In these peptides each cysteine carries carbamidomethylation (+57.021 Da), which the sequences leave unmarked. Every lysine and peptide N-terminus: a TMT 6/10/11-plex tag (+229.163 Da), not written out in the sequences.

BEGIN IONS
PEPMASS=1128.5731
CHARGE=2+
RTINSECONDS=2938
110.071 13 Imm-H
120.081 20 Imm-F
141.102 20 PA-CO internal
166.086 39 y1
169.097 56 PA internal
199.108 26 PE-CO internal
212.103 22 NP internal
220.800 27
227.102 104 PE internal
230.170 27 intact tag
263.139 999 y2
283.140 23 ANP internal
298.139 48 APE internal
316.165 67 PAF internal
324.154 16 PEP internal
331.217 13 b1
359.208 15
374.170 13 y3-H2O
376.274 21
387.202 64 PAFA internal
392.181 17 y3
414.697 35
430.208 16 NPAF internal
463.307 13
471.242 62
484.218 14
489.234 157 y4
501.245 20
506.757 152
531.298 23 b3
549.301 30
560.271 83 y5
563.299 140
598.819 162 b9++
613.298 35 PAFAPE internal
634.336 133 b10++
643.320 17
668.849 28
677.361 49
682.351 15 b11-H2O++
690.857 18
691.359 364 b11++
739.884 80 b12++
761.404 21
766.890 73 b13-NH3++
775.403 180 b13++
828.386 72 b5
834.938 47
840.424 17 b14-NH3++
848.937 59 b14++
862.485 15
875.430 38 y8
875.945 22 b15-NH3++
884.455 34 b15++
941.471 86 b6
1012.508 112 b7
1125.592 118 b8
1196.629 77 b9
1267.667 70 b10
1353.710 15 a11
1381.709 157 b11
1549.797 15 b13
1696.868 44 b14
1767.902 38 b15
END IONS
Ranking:
1. TAECHLAIAANPAFAPEPF (99%)
Mods: only the fixed ones | Chemical formula: C100[13C]4H155N24[15N]O29S | Monoisotopic mass: 2255.1248 Da | Mass error: +3.0 ppm | Protein: maltose alpha-D-glucosyltransferase (treS, A0A6P1ZK20) | Location: 869-887 | Observed mass: 2255.132 Da | Termini: one end was not made by the enzyme

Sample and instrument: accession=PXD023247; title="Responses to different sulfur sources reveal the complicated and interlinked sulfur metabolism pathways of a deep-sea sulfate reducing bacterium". The specimen is from Oceanidesulfovibrio marinus. The sample: run type: fraction series; strain: CS1; material: cells. Proteins were proteolysed with trypsin. The measurements used Q Exactive Plus as the mass spectrometer and HCD for fragmentation.